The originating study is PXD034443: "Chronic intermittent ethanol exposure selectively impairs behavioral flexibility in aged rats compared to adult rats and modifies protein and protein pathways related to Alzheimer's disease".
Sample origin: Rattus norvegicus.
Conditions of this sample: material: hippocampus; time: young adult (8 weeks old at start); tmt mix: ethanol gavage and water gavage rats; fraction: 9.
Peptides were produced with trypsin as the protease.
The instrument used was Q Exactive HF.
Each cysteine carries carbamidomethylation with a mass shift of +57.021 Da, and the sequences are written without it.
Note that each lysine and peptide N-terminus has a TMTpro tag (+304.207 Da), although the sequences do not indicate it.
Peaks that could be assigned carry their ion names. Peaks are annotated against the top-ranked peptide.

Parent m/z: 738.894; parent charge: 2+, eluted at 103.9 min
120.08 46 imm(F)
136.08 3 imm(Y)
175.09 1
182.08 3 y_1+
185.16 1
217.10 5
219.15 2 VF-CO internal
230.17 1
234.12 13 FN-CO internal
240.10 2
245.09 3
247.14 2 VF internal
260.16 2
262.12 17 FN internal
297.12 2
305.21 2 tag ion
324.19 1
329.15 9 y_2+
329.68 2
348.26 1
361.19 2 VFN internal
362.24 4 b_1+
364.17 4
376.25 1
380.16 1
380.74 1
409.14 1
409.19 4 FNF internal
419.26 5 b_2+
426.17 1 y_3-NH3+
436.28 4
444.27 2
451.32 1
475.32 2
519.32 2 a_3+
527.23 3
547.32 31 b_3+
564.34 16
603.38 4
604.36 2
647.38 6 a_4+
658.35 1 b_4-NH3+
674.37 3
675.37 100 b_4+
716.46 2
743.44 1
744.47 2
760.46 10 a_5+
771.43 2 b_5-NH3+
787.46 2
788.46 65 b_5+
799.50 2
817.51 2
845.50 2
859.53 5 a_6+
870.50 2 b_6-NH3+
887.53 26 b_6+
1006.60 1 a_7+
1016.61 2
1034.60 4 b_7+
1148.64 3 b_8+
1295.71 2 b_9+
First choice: GGQQLVFNFY, 99%
Mods: only the fixed ones | Molecular formula: C64[13C]7H102N14[15N]2O18 | Calculated monoisotopic mass: 1475.7734 Da | Matched intensity: 82% | Observed mass: 1475.773 Da | Cleavage: one end was not made by the enzyme | Order taken from the database: none